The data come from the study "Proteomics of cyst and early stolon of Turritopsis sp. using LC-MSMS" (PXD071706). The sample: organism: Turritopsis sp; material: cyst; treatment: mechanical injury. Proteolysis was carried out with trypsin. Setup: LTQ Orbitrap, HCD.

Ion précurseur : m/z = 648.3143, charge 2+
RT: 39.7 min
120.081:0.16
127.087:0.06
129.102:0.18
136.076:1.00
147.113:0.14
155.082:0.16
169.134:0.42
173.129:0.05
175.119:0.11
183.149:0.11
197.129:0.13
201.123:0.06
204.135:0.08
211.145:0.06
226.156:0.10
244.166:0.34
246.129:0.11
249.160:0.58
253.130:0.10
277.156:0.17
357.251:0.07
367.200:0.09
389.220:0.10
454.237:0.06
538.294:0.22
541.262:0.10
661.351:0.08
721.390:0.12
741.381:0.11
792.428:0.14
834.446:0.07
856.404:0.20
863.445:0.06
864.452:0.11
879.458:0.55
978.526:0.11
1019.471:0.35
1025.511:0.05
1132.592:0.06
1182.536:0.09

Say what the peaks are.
{"147.113": "y(1)", "204.135": "y(2)", "367.200": "y(3)", "541.262": "y(5)", "741.381": "y(7)", "856.404": "y(8)", "1019.471": "y(9)", "1182.536": "y(10)", "277.156": "b(2)", "129.102": "y(1)-H2O", "249.160": "a(2)", "173.129": "SL-CO internal", "201.123": "SL internal", "136.076": "immonium Y"}

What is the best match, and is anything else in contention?
LYYDSLSSYGK - 99%

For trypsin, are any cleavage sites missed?
Count: 0.

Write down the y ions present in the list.
y1, y2, y3, y5, y7, y8, y9 and y10.

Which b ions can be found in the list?
b2.